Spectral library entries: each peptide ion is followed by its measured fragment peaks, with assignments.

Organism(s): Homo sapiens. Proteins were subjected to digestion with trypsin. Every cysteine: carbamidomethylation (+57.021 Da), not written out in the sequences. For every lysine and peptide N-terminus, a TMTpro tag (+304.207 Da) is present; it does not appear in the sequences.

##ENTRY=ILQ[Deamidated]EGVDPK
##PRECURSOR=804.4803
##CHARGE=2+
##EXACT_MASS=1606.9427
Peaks
101.071 [1] | 110.072 [4]
112.087 [1] | 120.081 [1]
136.076 [3] | 158.097 [1]
173.149 [3] | 175.119 [8]
176.159 [2] | 178.173 [1]
183.150 [2] | 230.170 [19]
232.177 [6] | 243.134 [1] internal LQ[Deamidated]
244.165 [2] | 248.194 [2]
273.072 [2] | 286.151 [2]
303.178 [2] | 304.231 [2]
305.214 [24] cleaved tag | 319.210 [3]
339.203 [1] | 358.161 [3]
376.231 [2] | 386.156 [7]
388.239 [2] | 388.287 [9]
390.303 [17] a1 | 418.298 [36] b1
451.320 [16] y1 | 461.304 [3]
462.260 [2] | 463.320 [1]
491.315 [6] | 496.288 [2]
513.314 [6] | 530.359 [2] y2-H2O
531.382 [13] b2 | 547.371 [2]
548.372 [100] y2 | 549.220 [2]
632.430 [2] a3 | 659.406 [1]
660.425 [11] b3 | 663.399 [6] y3
676.433 [1] | 760.525 [3]
761.474 [2] a4 | 789.468 [9] b4
819.489 [3] y5 | 846.489 [10] b5
917.562 [3] a6 | 945.550 [5] b6
946.630 [1] | 948.532 [2] y6
1042.576 [2] b7-H2O | 1059.703 [2]
1060.585 [25] b7 | 1077.575 [1] y7
1190.659 [2] y8 | 1335.850 [2]
1434.782 [1] | 1446.781 [3]
END
Confidence: 99%

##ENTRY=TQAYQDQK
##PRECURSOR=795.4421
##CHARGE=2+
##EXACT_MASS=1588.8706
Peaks
101.071 [6] imm. Q | 136.076 [13] imm. Y
173.150 [13] | 176.160 [7]
178.167 [4] | 200.103 [5] internal QA
230.170 [100] | 232.177 [19]
244.093 [5] internal QD | 248.194 [9]
258.145 [5] | 292.129 [6] internal YQ
301.150 [4] | 305.214 [72] cleaved tag
333.189 [7] | 362.236 [20]
362.271 [6] | 363.166 [7] internal QAY
378.267 [19] a1 | 388.252 [10]
388.288 [24] | 402.213 [4]
406.262 [83] b1 | 407.156 [5] internal YQD
407.235 [5] | 423.288 [7]
451.320 [71] y1 | 490.295 [5]
506.326 [16] a2 | 516.310 [18] b2-H2O
534.321 [80] b2 | 561.369 [16] y2-H2O
562.352 [37] y2-NH3 | 576.274 [4]
577.363 [27] a3 | 579.378 [87] y2
587.347 [4] b3-H2O | 588.241 [4]
605.358 [88] b3 | 650.322 [4]
694.405 [48] y3 | 740.426 [26] a4
768.421 [55] b4 | 785.448 [9]
804.452 [5] y4-H2O | 805.437 [14] y4-NH3
822.464 [30] y4 | 827.400 [4]
868.485 [9] a5 | 896.482 [33] b5
985.527 [31] y5 | 1011.507 [67] b6
1028.534 [7] | 1056.567 [20] y6
1139.565 [16] b7 | 1157.576 [9]
1167.597 [7] y7-NH3 | 1184.621 [9] y7
1279.646 [4] | 1285.671 [9]
1360.715 [9] | 1411.728 [5]
1428.743 [6] | 1429.741 [26]
END
Confidence: 99%

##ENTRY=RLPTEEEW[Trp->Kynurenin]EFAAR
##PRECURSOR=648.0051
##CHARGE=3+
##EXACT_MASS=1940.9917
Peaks
102.055 [29] imm. E | 112.087 [25] imm. R-NH3
113.071 [6] | 114.067 [14]
115.087 [19] | 116.071 [15]
120.081 [56] imm. F | 146.060 [31]
157.108 [7] y1-H2O | 158.092 [34] y1-NH3
171.113 [9] | 174.055 [22]
175.119 [100] y1 | 177.102 [8]
181.097 [8] | 191.082 [7]
215.126 [6] | 219.113 [8] internal FA
229.130 [21] y2-NH3 | 241.082 [8] internal EE-H2O
246.156 [11] y2 | 259.093 [7] internal EE
285.087 [5] | 289.174 [6]
300.167 [10] y3-NH3 | 302.113 [8] internal EW[Trp->Kynurenin]-H2O
306.200 [7] | 317.193 [13] y3
320.124 [9] internal EW[Trp->Kynurenin] | 444.289 [32]
447.235 [7] y4-NH3 | 459.333 [6]
461.316 [26] b1 | 464.262 [44] y4
529.378 [6] | 546.405 [6] a2
557.373 [41] b2-NH3 | 593.304 [19] y5
725.880 [6] | 737.462 [9]
739.876 [20] b9++ | 755.473 [7] b4-NH3
766.352 [21] y6-NH3 | 783.378 [20] y6
873.547 [7] a5 | 891.436 [12]
901.543 [9] b5 | 912.421 [15] y7
1002.591 [6] a6 | 1030.585 [9] b6
1041.464 [14] y8 | 1131.633 [6] a7
1159.629 [11] b7 | 1170.506 [7] y9
1176.654 [33] | 1349.704 [15] b8
1368.608 [21] y11 | 1451.754 [14]
1479.748 [41] | 1481.693 [6] y12
1482.696 [15] | 1626.817 [9]
1782.868 [28] | 1787.887 [61]
END
Confidence: 90%